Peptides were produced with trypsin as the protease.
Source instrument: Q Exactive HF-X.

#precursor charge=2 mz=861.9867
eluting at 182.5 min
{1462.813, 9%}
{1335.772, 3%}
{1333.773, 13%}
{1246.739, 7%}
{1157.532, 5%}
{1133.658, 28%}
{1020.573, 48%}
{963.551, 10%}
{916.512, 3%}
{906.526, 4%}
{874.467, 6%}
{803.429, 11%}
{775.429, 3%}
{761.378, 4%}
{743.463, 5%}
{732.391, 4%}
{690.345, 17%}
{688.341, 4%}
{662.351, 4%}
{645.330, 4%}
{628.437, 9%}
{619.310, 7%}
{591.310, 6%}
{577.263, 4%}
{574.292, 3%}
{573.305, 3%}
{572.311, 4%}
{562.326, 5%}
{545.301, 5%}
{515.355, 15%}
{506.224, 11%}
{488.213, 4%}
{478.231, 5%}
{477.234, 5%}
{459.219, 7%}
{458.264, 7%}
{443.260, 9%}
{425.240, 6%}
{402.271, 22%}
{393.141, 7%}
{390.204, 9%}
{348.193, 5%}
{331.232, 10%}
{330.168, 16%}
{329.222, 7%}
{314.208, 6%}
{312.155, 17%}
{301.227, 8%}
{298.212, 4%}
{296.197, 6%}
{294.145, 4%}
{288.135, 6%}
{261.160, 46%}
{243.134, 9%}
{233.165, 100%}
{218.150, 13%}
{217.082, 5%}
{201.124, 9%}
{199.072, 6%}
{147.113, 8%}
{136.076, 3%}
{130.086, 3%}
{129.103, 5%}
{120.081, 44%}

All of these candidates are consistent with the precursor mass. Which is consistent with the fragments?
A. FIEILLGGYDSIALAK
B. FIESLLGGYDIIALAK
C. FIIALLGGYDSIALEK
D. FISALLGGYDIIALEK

Best fit: B

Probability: 99%
Assigned peaks:
| m/z | ion |
|---|---|
| 120.081 | imm. F |
| 129.103 | y1-H2O+ |
| 130.086 | y1-NH3+ |
| 136.076 | imm. Y |
| 147.113 | y1+ |
| 199.072 | internal ES-H2O |
| 201.124 | y2-NH3+ |
| 217.082 | internal ES |
| 218.150 | y2+ |
| 233.165 | a2+ |
| 243.134 | internal IE |
| 261.160 | b2+ |
| 298.212 | internal IIA |
| 312.155 | internal IES-H2O |
| 314.208 | y3-NH3+ |
| 330.168 | internal IES |
| 331.232 | y3+ |
| 390.204 | b3+ |
| 393.141 | internal GGYD |
| 402.271 | y4+ |
| 459.219 | b4-H2O+ |
| 477.234 | b4+ |
| 515.355 | y5+ |
| 572.311 | b5-H2O+ |
| 628.437 | y6+ |
| 743.463 | y7+ |
| 906.526 | y8+ |
| 963.551 | y9+ |
| 1020.573 | y10+ |
| 1133.658 | y11+ |
| 1246.739 | y12+ |
| 1333.773 | y13+ |
| 1462.813 | y14+ |